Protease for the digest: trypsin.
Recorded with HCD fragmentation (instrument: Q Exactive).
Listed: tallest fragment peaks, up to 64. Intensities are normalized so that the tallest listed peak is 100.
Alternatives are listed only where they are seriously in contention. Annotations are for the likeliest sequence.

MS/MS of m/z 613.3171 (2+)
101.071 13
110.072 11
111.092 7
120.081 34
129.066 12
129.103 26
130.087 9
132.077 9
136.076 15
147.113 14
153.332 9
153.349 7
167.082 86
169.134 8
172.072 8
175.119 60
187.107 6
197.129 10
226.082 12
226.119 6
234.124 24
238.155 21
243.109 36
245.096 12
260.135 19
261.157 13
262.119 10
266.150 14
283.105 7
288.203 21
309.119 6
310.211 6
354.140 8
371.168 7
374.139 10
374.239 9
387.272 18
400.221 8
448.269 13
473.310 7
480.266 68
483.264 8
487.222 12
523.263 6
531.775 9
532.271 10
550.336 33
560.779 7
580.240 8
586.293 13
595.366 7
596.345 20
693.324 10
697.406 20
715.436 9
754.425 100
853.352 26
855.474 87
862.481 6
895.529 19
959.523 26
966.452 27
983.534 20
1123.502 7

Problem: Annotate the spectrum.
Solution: 175.119 y(1) +R, 288.203 y(2) +L, 387.272 y(3) +V, 550.336 y(4) +Y, 697.406 y(5) +F, 754.425 y(6) +G, 855.474 y(7) +T, 983.534 y(8) +Q, 129.066 b(2) +AG, 243.109 b(3) +N, 371.168 b(4) +Q, 483.264 y(8)-H2O++, 226.082 b(3)-NH3, 354.140 b(4)-NH3, 101.071 a(2), 172.072 int. GN, 120.081 imm F, 136.076 imm Y

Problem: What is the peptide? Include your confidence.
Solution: AGNQTGFYVLR
Probability: 99%

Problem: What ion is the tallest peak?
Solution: That's y(6) at m/z 754.425, in other words the last 6 residues (GFYVLR), charge 1+.

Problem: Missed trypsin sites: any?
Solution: No site was missed.

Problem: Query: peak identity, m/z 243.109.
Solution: The ion b(3) gives the peak at m/z 243.109; it corresponds to the first 3 residues (AGN), charge 1+.